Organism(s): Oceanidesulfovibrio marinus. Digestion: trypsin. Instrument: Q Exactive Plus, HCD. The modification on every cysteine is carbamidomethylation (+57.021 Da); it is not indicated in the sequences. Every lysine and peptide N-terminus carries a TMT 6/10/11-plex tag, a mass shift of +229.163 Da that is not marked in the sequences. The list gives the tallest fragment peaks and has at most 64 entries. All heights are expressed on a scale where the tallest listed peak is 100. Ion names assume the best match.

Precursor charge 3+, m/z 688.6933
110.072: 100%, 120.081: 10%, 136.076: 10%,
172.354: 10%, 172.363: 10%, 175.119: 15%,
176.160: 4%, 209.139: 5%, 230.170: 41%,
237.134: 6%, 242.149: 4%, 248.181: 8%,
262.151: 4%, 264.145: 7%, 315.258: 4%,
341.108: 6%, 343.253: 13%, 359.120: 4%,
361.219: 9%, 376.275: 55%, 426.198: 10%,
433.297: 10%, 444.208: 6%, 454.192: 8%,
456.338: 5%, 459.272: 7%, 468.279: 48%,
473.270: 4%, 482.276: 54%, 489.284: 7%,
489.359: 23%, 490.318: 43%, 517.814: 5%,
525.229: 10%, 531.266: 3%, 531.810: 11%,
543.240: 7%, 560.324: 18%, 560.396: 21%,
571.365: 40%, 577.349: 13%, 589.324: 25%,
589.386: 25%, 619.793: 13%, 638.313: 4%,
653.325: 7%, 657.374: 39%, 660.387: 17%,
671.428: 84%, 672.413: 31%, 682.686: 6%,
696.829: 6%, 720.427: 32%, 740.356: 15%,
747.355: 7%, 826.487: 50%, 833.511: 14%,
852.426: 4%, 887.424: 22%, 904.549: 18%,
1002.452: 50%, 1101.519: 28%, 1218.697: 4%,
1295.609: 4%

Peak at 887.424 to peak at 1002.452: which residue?
A residue mass of 115.027, that of aspartate (D), matches the observed gap of 115.028.

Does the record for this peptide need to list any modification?
No, none.

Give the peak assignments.
immonium H = 110.072; b7 2+ = 482.276; y8 = 1002.452; b6 = 826.487; intact tag = 230.170; b3 = 571.365; b4 = 672.413; y9 = 1101.519; b9 2+ = 589.324; y7 = 887.424; y6 = 740.356; y1 = 175.119; b1 = 343.253; y10 2+ = 619.793; b8 2+ = 531.810; immonium Y = 136.076; immonium F = 120.081; y3 = 361.219; y13 2+ = 747.355; y5 = 653.325; parent-H2O 3+ = 682.686; y12 2+ = 696.829; internal HV = 237.134; b2 = 456.338; internal HV-CO = 209.139; b7-H2O 2+ = 473.270; a1 = 315.258; y11 = 1295.609; b13 2+ = 852.426; y2 = 262.151

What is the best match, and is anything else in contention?
LIDTPGHVDFSYEVSR, very strong, 99%

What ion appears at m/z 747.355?
The peak at m/z 747.355 comes from y13 2+, that is, the last 13 residues (TPGHVDFSYEVSR), charge 2+.

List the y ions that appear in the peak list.
y1, y2, y3, y5, y6, y7, y8, y9, y10, y11, y12 and y13.